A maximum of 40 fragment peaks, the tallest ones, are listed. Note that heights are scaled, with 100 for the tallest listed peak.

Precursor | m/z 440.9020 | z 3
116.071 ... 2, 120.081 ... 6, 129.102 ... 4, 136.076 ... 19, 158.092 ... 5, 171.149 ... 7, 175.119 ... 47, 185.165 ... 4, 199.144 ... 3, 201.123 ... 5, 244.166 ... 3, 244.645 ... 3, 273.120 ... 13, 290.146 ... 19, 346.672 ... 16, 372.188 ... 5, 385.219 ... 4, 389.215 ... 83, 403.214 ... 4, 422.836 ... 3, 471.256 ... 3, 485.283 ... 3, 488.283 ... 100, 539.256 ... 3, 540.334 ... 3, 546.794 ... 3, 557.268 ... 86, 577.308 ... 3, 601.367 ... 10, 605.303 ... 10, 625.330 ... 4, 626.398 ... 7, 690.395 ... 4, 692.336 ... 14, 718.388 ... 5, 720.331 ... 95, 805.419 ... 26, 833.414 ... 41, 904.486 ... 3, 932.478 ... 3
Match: DIRGDYLVVDR (prob. 99%)
Modifications: none
Formula: C57H93N17O19
Bond coverage: 8 of 10
Taxon: Pisum sativum
Measured neutral mass: 1319.684 Da
Stretches of unproven order: D1-I2, G4-D5
Annotation: [(136.08, "immonium Y"), (158.09, "y1-NH3"), (171.15, "internal-VV-CO"), (175.12, "y1"), (199.14, "internal-VV"), (201.12, "a2"), (244.65, "y4^2"), (273.12, "y2-NH3"), (290.15, "y2"), (372.19, "y3-NH3"), (385.22, "b3"), (389.22, "y3"), (471.26, "y4-NH3"), (488.28, "y4"), (539.26, "b5-H2O"), (546.79, "y9^2"), (557.27, "b5"), (601.37, "y5"), (692.34, "a6"), (720.33, "b6"), (805.42, "a7"), (833.41, "b7"), (904.49, "a8"), (932.48, "b8")]

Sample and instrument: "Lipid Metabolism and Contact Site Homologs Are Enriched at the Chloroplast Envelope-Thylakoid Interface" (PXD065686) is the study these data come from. The sample derives from Lathyrus oleraceus. The sample: material: chloroplast membrane fraction; extract: sucrose gradient membrane fraction, in-gel tryptic digest. Digestion: trypsin. Mass spectrometer used: Orbitrap Eclipse.